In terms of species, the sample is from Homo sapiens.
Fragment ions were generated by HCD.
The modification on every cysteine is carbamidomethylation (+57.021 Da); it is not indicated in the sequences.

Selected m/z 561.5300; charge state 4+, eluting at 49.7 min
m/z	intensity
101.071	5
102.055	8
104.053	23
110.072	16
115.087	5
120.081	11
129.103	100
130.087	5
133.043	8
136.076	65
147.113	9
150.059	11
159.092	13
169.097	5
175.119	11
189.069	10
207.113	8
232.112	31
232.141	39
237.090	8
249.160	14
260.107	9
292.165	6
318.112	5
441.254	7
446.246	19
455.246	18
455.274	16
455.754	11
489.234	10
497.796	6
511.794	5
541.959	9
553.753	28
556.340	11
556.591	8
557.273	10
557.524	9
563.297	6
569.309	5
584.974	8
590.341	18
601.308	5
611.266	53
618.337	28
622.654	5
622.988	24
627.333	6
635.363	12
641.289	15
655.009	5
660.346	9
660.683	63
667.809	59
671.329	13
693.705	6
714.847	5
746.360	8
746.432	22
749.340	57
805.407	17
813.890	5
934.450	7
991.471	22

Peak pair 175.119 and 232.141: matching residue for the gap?
gap=57.022; residue=glycine (G); residue mass=57.021

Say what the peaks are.
* 101.071 = Imm-Q
* 102.055 = Imm-E
* 136.076 = Imm-Y
* 159.092 = Imm-W
* 175.119 = y1
* 232.141 = y2
* 292.165 = int. YK
* 446.246 = b7-H2O 2+
* 455.274 = b4
* 489.234 = y9 2+
* 511.794 = b8 2+
* 553.753 = y10 2+
* 557.273 = precursor-NH3 4+
* 557.524 = precursor-NH3 4+ iso1
* 569.309 = b9 2+
* 590.341 = a5
* 601.308 = b5-NH3
* 611.266 = y11 2+
* 618.337 = b5
* 667.809 = y12 2+
* 671.329 = b17 3+
* 746.432 = b6
* 749.340 = y13 2+

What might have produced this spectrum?
RGLQYKYLDESSGGWRDGR [99%]

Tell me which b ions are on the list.
b4, b5, b6, b8, b9 and b17.

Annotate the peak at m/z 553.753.
mz=553.753; ion=y10 2+; description=the last 10 residues (ESSGGWRDGR), charge 2+

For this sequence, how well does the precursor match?
The m/z calculates to 561.5293, so the error is +1.3 ppm.

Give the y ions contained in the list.
y1, y2, y9, y10, y11, y12 and y13.